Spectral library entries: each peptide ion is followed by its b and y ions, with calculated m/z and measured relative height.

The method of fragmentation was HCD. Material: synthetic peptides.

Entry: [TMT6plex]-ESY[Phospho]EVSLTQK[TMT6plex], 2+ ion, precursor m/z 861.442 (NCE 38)
359.213  92 "b(1)+"
376.276  100 "y(1)+"
446.245  31 "b(2)+"
504.334  52 "y(2)+"
605.382  69 "y(3)+"
689.274  13 "b(3)+"
718.466  29 "y(4)+"
805.498  56 "y(5)+"
818.317  55 "b(4)+"
904.567  24 "y(6)+"
917.385  37 "b(5)+"
1004.418  16 "b(6)+"
1033.609  10 "y(7)+"
1117.502  10 "b(7)+"
1218.549  4 "b(8)+"
1276.639  4 "y(8)+"
1346.608  9 "b(9)+"
1363.671  14 "y(9)+"

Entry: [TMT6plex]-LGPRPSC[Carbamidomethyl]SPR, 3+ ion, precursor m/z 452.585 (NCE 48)
175.119  46 "y(1)+"
272.172  21 "y(2)+"
327.218  14 "b(4)++"
343.254  45 "b(1)+"
352.163  4 "y(6)++"
359.204  12 "y(3)+"
375.745  3 "b(5)++"
400.276  100 "b(2)+"
419.261  12 "b(6)++"
499.276  3 "b(7)++"
507.251  5 "y(9)++"
519.234  14 "y(4)+"
606.266  25 "y(5)+"
703.319  51 "y(6)+"

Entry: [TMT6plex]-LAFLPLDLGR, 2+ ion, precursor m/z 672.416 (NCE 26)
175.119  8 "y(1)+"
232.140  2 "y(2)+"
343.254  23 "b(1)+"
345.224  100 "y(3)+"
414.291  16 "b(2)+"
460.251  2 "y(4)+"
561.360  12 "b(3)+"
670.388  13 "y(6)+"
674.444  26 "b(4)+"
783.472  6 "y(7)+"
884.581  2 "b(6)+"
930.541  9 "y(8)+"
999.608  50 "b(7)+"
1001.578  21 "y(9)+"
1112.692  2 "b(8)+"
1169.713  4 "b(9)+"

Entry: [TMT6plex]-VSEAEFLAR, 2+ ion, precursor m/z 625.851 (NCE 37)
175.119  84 "y(1)+"
246.156  9 "y(2)+"
329.239  33 "b(1)+"
359.240  5 "y(3)+"
416.271  12 "b(2)+"
506.309  36 "y(4)+"
545.313  26 "b(3)+"
616.350  30 "b(4)+"
635.351  4 "y(5)+"
706.388  25 "y(6)+"
745.393  100 "b(5)+"
835.431  7 "y(7)+"
892.461  60 "b(6)+"
922.463  46 "y(8)+"
1005.545  19 "b(7)+"
1076.583  15 "b(8)+"

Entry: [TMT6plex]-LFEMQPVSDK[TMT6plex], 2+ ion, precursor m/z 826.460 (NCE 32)
343.254  47 "b(1)+"
376.276  80 "y(1)+"
490.323  24 "b(2)+"
491.303  12 "y(2)+"
578.335  30 "y(3)+"
619.365  57 "b(3)+"
677.403  5 "y(4)+"
750.406  36 "b(4)+"
774.456  100 "y(5)+"
878.464  69 "b(5)+"
902.514  12 "y(6)+"
975.517  3 "b(6)+"
1033.555  19 "y(7)+"
1074.586  10 "b(7)+"
1161.618  3 "b(8)+"
1162.598  13 "y(8)+"
1276.645  19 "b(9)+"
1309.666  20 "y(9)+"

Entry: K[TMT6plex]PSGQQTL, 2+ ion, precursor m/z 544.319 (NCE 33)
132.102  17 "y(1)+"
233.150  58 "y(2)+"
361.208  15 "y(3)+"
364.219  58 "b(5)++"
428.248  100 "b(6)++"
455.318  61 "b(2)+"
478.772  71 "b(7)++"
542.350  18 "b(3)+"
599.371  28 "b(4)+"
727.430  95 "b(5)+"
855.489  42 "b(6)+"

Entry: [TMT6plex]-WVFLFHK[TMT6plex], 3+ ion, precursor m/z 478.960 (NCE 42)
257.171  50 "y(2)++"
330.705  6 "y(3)++"
376.276  98 "y(1)+"
416.250  61 "b(1)+"
513.335  54 "y(2)+"
515.318  100 "b(2)+"
660.403  16 "y(3)+"
662.386  74 "b(3)+"
773.487  2 "y(4)+"
775.470  18 "b(4)+"
920.556  2 "y(5)+"
922.539  2 "b(5)+"

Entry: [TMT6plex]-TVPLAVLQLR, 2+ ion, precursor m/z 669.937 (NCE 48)
175.119  48 "y(1)+"
288.203  12 "y(2)+"
331.218  100 "b(1)+"
416.262  6 "y(3)+"
430.286  65 "b(2)+"
527.339  4 "b(3)+"
529.346  7 "y(4)+"
628.414  5 "y(5)+"
640.423  31 "b(4)+"
699.451  8 "y(6)+"
711.460  49 "b(5)+"
810.529  14 "b(6)+"
812.535  6 "y(7)+"
909.588  26 "y(8)+"
923.613  2 "b(7)+"
1008.656  6 "y(9)+"

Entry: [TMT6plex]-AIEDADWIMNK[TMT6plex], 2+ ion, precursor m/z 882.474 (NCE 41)
301.207  82 "b(1)+"
376.276  53 "y(1)+"
414.291  29 "b(2)+"
490.319  25 "y(2)+"
543.334  18 "b(3)+"
621.359  29 "y(3)+"
658.361  58 "b(4)+"
729.398  10 "b(5)+"
734.443  12 "y(4)+"
844.425  100 "b(6)+"
920.523  10 "y(5)+"
1030.504  17 "b(7)+"
1035.549  3 "y(6)+"
1106.587  3 "y(7)+"
1143.588  8 "b(8)+"
1274.629  2 "b(9)+"
1463.740  2 "y(10)+"